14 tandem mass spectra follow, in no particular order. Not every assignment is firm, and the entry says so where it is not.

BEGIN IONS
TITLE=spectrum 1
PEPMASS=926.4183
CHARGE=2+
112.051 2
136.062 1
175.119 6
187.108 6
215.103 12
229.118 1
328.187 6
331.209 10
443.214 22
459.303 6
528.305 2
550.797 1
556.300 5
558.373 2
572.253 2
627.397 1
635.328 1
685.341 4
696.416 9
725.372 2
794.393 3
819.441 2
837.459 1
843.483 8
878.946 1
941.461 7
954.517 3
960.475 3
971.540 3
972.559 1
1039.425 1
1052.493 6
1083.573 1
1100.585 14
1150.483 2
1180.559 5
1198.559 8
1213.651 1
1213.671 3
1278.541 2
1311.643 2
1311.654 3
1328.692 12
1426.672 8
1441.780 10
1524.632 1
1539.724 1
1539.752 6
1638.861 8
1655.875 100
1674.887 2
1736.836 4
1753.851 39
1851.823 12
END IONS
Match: DVLDIEQFS(ph)S(ph)VKGVR, very strong
Precursor error: +0.2 ppm | Matched intensity: 34% | Species: Exaiptasia diaphana | Measured neutral mass: 1850.822 Da
Labelled peaks: 175.119 [y1], 331.209 [y3], 459.303 [y4], 558.373 [y5], 725.372 [y6], 215.103 [b2], 328.187 [b3], 443.214 [b4], 556.300 [b5], 685.341 [b6], 960.475 [b8], 627.397 [y6-H3PO4], 794.393 [y7-H3PO4], 941.461 [y8-H3PO4], 1198.559 [y10-H3PO4], 1311.643 [y11-H3PO4], 1426.672 [y12-H3PO4], 1539.752 [y13-H3PO4], 187.108 [a2], 528.305 [a5], 1851.823 [parent]

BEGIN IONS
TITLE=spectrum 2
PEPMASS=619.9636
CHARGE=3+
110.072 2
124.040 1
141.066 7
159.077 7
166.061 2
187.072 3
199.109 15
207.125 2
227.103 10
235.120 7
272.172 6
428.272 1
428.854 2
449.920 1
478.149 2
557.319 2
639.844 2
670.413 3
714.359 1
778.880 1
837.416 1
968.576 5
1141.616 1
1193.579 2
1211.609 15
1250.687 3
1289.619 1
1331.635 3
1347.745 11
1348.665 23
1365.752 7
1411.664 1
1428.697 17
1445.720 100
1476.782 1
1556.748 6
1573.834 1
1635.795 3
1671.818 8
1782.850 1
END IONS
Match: GEPEPHY(ph)AQVNKRPR, very strong
Precursor error: +0.4 ppm | Matched intensity: 82% | Species: Exaiptasia diaphana | Measured neutral mass: 1856.869 Da
Labelled peaks: 272.172 [y2], 428.272 [y3], 670.413 [y5], 968.576 [y8], 1211.609 [y9], 1348.665 [y10], 1445.720 [y11], 1671.818 [y13], 187.072 [b2], 1331.635 [y10-NH3], 1428.697 [y11-NH3], 1556.748 [y12-H2O], 778.880 [y12-H2O++], 1782.850 [y14-H2O], 159.077 [a2], 199.109 [int. EP-CO], 207.125 [int. PH-CO], 227.103 [int. EP], 235.120 [int. PH], 478.149 [int. PHY(ph)], 110.072 [imm(H)]

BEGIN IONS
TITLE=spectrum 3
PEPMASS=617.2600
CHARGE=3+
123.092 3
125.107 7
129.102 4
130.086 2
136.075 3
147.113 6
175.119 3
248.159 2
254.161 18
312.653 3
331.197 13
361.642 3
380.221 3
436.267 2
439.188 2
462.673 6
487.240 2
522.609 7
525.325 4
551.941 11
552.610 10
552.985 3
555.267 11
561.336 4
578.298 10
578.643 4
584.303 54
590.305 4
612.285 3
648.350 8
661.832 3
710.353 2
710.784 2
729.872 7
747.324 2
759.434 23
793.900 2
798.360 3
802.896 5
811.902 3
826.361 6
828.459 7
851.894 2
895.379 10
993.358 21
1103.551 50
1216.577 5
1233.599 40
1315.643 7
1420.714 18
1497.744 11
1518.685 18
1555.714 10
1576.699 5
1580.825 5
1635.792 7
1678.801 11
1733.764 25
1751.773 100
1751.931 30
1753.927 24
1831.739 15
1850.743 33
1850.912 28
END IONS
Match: RNS(ph)FHSDS(ph)PTSSLVR, strong
Precursor error: +1.3 ppm | Matched intensity: 11% | Species: Exaiptasia diaphana | Measured neutral mass: 1848.758 Da
Labelled peaks: 175.119 [y1], 561.336 [y5], 759.434 [y7], 380.221 [y7++], 361.642 [b5++], 462.673 [b7++], 828.459 [y8-H3PO4], 487.240 [b4-H3PO4], 312.653 [b5-H3PO4++], 826.361 [b7-H3PO4], 993.358 [b8-H3PO4]

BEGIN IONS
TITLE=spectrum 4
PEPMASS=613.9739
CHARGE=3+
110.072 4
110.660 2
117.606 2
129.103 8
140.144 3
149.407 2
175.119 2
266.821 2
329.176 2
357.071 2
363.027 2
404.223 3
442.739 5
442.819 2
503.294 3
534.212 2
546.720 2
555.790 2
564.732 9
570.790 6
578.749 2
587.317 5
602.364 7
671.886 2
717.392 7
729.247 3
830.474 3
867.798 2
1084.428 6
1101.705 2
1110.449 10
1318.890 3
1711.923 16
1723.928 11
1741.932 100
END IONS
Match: S(ph)RSSRENILDVVATGR, weak; alternatively SRSS(ph)RENILDVVATGR, very weak; alternatively SRS(ph)SRENILDVVATGR, very weak
Species: Exaiptasia diaphana | Measured neutral mass: 1838.900 Da
Labelled peaks under the best match: 175.119 [y1], 404.223 [y4], 503.294 [y5], 602.364 [y6], 717.392 [y7], 830.474 [y8], 570.790 [b10-H3PO4++]

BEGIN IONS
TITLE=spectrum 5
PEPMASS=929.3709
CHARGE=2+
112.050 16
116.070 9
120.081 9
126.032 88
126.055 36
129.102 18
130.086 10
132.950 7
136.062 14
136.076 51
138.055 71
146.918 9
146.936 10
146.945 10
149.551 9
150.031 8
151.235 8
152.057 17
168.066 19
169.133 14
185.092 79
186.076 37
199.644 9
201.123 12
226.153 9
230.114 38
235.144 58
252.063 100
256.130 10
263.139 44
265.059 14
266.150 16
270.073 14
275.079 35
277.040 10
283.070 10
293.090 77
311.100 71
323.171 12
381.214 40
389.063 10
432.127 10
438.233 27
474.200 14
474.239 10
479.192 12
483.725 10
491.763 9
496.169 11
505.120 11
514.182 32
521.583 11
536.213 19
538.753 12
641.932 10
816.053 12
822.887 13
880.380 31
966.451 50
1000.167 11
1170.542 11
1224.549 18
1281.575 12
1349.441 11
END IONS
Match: YVTQYS(ph)KEENGPVS(ph)P, moderate; alternatively YVT(ph)QYSKEENGPVS(ph)P, very weak
Measured neutral mass: 1856.727 Da
Labelled peaks under the best match: 116.070 [y1], 283.070 [y2], 479.192 [y4], 536.213 [y5], 263.139 [b2], 185.092 [y2-H3PO4], 265.059 [y2-H2O], 381.214 [y4-H3PO4], 438.233 [y5-H3PO4], 474.239 [b4-H2O], 1224.549 [b10-H3PO4], 1281.575 [b11-H3PO4], 235.144 [a2], 880.380 [parent-H3PO4++], 136.076 [imm(Y)]

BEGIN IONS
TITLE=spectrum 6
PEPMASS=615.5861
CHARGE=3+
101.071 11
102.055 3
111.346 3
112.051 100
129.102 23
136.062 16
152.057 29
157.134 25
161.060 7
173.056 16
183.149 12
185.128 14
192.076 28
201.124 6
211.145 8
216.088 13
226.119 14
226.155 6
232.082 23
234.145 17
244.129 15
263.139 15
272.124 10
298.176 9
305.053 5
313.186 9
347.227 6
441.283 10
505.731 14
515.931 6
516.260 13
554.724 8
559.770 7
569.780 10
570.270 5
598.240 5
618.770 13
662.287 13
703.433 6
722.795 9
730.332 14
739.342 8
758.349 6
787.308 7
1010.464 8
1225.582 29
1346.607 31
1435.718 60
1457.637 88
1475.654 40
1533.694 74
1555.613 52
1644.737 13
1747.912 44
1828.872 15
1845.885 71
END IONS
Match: DGVEDNS(ph)DDDLDKLSK, strong
Precursor error: +0.2 ppm | Matched intensity: 21% | Species: Exaiptasia diaphana | Measured neutral mass: 1843.736 Da
Labelled peaks: 234.145 [y2], 347.227 [y3], 703.433 [y6], 722.795 [y12++], 787.308 [y13++], 173.056 [b2], 272.124 [b3], 129.102 [y1-H2O], 1346.607 [y12-H3PO4], 1475.654 [y13-H3PO4], 1555.613 [y13-H2O], 244.129 [a3], 102.055 [imm(E)]

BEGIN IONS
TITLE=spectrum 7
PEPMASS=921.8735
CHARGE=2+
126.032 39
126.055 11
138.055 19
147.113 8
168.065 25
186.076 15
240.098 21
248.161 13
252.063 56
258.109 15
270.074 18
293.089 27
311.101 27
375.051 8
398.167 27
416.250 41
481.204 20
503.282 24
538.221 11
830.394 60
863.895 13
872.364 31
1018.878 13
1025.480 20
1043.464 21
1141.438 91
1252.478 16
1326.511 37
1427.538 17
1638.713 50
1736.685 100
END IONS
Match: EQGTTGQGSS(ph)PDDSPATK, moderate; alternatively EQGTTGQGS(ph)SPDDSPATK, very weak
Measured neutral mass: 1841.732 Da
Labelled peaks under the best match: 147.113 [y1], 248.161 [y2], 416.250 [y4], 503.282 [y5], 830.394 [y8], 1141.438 [y11], 1326.511 [y13], 258.109 [b2], 1043.464 [y11-H3PO4], 1252.478 [y12-NH3], 240.098 [b2-H2O], 398.167 [b4-H2O]

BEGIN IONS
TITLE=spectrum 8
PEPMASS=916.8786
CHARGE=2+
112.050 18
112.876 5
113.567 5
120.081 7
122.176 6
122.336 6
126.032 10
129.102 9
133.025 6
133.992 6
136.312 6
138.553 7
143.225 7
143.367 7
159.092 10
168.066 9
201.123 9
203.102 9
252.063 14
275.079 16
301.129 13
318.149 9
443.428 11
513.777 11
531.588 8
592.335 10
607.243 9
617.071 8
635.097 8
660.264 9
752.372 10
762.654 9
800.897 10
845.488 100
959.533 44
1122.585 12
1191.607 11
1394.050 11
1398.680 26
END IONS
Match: TTS(ph)SSS(ph)YNPRPLSIY, very weak; alternatively TTSS(ph)SS(ph)YNPRPLSIY, very weak; alternatively TTS(ph)S(ph)SSYNPRPLSIY, very weak; alternatively TTSS(ph)S(ph)SYNPRPLSIY, very weak
Measured neutral mass: 1831.743 Da
Labelled peaks under the best match: 592.335 [y5], 845.488 [y7], 959.533 [y8], 1122.585 [y9], 203.102 [b2], 1191.607 [y10-H3PO4]

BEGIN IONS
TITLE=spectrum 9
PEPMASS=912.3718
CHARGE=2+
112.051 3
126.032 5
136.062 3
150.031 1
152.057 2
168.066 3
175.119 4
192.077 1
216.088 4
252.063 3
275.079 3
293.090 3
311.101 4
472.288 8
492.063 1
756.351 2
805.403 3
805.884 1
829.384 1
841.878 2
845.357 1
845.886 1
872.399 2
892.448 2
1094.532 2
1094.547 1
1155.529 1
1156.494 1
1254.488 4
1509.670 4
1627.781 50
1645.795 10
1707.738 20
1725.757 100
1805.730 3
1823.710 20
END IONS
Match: S(ph)FGENDTTPRS(ph)PTVR, strong
Precursor error: +0.1 ppm | Matched intensity: 9% | Measured neutral mass: 1822.729 Da
Labelled peaks: 175.119 [y1], 472.288 [y4], 892.448 [y7], 1094.532 [y9], 1509.670 [y13], 1254.488 [b11-H3PO4]

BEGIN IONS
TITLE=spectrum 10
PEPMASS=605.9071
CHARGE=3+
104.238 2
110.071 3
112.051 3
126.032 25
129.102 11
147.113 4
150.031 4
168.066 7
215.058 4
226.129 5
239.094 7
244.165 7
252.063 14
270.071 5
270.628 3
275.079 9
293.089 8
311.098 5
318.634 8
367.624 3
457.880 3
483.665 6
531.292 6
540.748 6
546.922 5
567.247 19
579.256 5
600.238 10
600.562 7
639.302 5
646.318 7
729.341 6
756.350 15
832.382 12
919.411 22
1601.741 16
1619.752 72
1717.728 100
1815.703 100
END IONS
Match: RRS(ph)SS(ph)YSGEDNIER, very weak; alternatively RRSS(ph)S(ph)YSGEDNIER, very weak; alternatively RRS(ph)S(ph)SYSGEDNIER, very weak
Species: Exaiptasia diaphana | Measured neutral mass: 1814.699 Da
Labelled peaks under the best match: 531.292 [y4], 646.318 [y5], 832.382 [y7], 919.411 [y8], 567.247 [b4], 367.624 [b5++], 318.634 [b5-H3PO4++], 483.665 [b7-H2O++], 600.238 [parent-NH3+++], 1815.703 [parent], 600.562 [parent-NH3+++ 13C]

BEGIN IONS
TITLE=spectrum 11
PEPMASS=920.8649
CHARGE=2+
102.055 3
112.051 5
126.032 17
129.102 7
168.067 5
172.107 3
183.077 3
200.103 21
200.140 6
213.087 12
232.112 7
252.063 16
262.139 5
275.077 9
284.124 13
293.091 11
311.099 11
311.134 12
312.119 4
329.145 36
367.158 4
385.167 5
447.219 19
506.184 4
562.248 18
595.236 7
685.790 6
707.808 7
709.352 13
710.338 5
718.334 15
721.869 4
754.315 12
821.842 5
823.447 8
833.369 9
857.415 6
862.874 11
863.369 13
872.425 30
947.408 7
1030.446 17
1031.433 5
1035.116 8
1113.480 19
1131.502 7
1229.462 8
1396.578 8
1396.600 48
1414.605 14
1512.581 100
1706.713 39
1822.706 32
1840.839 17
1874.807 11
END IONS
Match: QAEPDATT(ph)NDGVDGGADK, moderate; alternatively QAEPDAT(ph)TNDGVDGGADK, very weak
Species: Exaiptasia diaphana | Measured neutral mass: 1839.715 Da
Labelled peaks under the best match: 262.139 [y2], 447.219 [y5], 562.248 [y6], 718.334 [y8], 833.369 [y9], 947.408 [y10], 1229.462 [y12], 1512.581 [y15], 200.103 [b2], 329.145 [b3], 129.102 [y1-H2O], 1030.446 [y11-H3PO4], 1131.502 [y12-H3PO4], 1414.605 [y15-H3PO4], 707.808 [y15-H3PO4++], 183.077 [b2-NH3], 311.134 [b3-H2O], 312.119 [b3-NH3], 595.236 [b6-NH3], 172.107 [a2], 213.087 [int. PD], 284.124 [int. PDA], 385.167 [int. PDAT], 102.055 [imm(E)], 1031.433 [y11-H3PO4 13C]

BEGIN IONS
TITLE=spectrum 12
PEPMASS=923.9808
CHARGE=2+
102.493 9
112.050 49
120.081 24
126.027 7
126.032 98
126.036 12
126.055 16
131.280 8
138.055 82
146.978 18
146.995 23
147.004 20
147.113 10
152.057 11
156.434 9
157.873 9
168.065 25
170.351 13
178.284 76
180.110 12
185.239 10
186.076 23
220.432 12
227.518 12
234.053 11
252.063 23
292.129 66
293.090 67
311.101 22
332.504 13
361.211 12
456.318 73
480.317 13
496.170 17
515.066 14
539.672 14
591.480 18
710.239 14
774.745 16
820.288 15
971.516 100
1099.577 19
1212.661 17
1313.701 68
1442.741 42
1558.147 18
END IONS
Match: SGFIETLQGNDQTPVIK, very strong
Precursor error: -0.1 ppm | Matched intensity: 33% | Species: Exaiptasia diaphana | Measured neutral mass: 1845.947 Da
Labelled peaks: 147.113 [y1], 456.318 [y4], 971.516 [y9], 1099.577 [y10], 1212.661 [y11], 1313.701 [y12], 1442.741 [y13], 292.129 [b3], 120.081 [imm(F)]

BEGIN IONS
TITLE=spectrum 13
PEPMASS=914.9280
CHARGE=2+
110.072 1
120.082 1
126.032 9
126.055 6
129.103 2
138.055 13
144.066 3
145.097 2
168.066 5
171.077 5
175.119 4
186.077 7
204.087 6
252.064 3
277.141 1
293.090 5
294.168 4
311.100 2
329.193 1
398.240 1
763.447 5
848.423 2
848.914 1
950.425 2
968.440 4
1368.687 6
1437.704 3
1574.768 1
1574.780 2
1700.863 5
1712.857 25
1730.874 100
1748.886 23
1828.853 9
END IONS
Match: RHS(ph)GEFQGSPPPLSPR, weak; alternatively RHSGEFQGS(ph)PPPLSPR, very weak
Species: Exaiptasia diaphana | Measured neutral mass: 1827.841 Da
Labelled peaks under the best match: 175.119 [y1], 763.447 [y7], 1368.687 [y13], 294.168 [b2], 1437.704 [y14-H3PO4], 1574.768 [y15-H3PO4], 277.141 [b2-NH3], 968.440 [b9-H3PO4], 1828.853 [parent], 110.072 [imm(H)], 120.082 [imm(F)]

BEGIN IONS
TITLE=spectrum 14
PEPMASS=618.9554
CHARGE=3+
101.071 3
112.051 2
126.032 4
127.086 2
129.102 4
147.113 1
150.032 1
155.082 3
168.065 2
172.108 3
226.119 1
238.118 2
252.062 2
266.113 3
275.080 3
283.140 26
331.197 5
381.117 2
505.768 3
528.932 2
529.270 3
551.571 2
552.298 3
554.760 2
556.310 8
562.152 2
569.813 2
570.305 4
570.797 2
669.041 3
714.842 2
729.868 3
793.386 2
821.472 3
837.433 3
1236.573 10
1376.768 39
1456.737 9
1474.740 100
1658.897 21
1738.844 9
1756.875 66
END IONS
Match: T(ph)AQPSATRPKT(ph)PQPSK, moderate; alternatively T(ph)AQPS(ph)ATRPKTPQPSK, very weak; alternatively T(ph)AQPSAT(ph)RPKTPQPSK, very weak
Species: Exaiptasia diaphana | Measured neutral mass: 1853.844 Da
Labelled peaks under the best match: 147.113 [y1], 331.197 [y3], 556.310 [y5], 1474.740 [y13], 381.117 [b3], 129.102 [y1-H2O], 1376.768 [y13-H3PO4], 1456.737 [y13-H2O], 793.386 [y14-NH3++], 155.082 [b2-H3PO4], 283.140 [b3-H3PO4], 226.119 [int. QP], 101.071 [imm(Q)]

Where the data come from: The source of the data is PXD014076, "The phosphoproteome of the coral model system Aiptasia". Sample species: Exaiptasia diaphana. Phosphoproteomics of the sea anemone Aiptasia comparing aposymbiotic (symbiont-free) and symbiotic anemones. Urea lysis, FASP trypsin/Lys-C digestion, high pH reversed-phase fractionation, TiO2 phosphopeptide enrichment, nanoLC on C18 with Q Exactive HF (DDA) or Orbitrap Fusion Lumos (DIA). Protein cleavage by trypsin. Fragment m/z values are singly charged equivalents where a charge could be assigned, and as recorded otherwise.